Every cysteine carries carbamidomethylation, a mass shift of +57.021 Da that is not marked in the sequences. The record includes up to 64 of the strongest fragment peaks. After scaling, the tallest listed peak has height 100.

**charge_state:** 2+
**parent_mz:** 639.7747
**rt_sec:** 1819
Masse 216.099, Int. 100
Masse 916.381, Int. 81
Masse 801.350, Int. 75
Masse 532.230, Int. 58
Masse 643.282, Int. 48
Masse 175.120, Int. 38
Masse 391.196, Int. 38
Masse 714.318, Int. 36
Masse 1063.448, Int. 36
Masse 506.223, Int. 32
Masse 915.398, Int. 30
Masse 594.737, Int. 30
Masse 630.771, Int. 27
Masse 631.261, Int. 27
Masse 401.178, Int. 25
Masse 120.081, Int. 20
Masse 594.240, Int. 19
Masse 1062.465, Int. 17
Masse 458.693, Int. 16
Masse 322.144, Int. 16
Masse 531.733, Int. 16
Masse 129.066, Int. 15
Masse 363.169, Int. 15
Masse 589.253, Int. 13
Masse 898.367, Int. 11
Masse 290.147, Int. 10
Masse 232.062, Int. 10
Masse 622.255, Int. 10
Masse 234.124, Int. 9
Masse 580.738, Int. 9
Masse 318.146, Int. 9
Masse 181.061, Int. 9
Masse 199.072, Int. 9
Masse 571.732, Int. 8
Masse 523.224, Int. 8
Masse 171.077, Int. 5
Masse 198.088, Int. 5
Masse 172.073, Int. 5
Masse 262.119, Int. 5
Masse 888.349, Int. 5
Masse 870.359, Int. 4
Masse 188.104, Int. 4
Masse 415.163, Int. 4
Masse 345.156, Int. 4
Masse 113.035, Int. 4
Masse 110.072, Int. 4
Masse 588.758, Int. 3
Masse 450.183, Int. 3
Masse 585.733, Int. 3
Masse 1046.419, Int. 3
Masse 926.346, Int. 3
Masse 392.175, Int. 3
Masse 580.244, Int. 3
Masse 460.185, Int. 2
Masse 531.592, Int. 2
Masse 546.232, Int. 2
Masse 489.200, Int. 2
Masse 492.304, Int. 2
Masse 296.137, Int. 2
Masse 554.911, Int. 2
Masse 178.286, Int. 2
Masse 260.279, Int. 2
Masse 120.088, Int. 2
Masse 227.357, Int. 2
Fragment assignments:
Imm-H 110.072
Imm-F 120.081
y1+ 175.120
a2+ 188.104
b2-H2O+ 198.088
b2-NH3+ 199.072
b2+ 216.099
int NF-CO 234.124
int NF 262.119
y2+ 290.147
int SAH 296.137
y5++ 322.144
b3-H2O+ 345.156
b3+ 363.169
y3+ 391.196
y7-H2O++ 392.175
y7++ 401.178
y8-NH3++ 450.183
y8++ 458.693
b4-H2O+ 460.185
y4-NH3+ 489.200
y4+ 506.223
y9-H2O++ 523.224
y9++ 532.230
y10-H2O++ 580.244
y10-NH3++ 580.738
y10++ 589.253
p-H2O++ 630.771
p-NH3++ 631.261
y5+ 643.282
y6+ 714.318
y7+ 801.350
b8+ 888.349
y8-H2O+ 898.367
y8+ 916.381
y9-NH3+ 1046.419
y9+ 1063.448
Best match: TNFN(deam)SAHDTDR
ID confidence: high
Alternatives: nothing close
Calculated monoisotopic mass: 1277.5273 Da
Share of listed intensity explained: 79%

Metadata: Sample source (organism): Homo sapiens. Fragmentation type: HCD.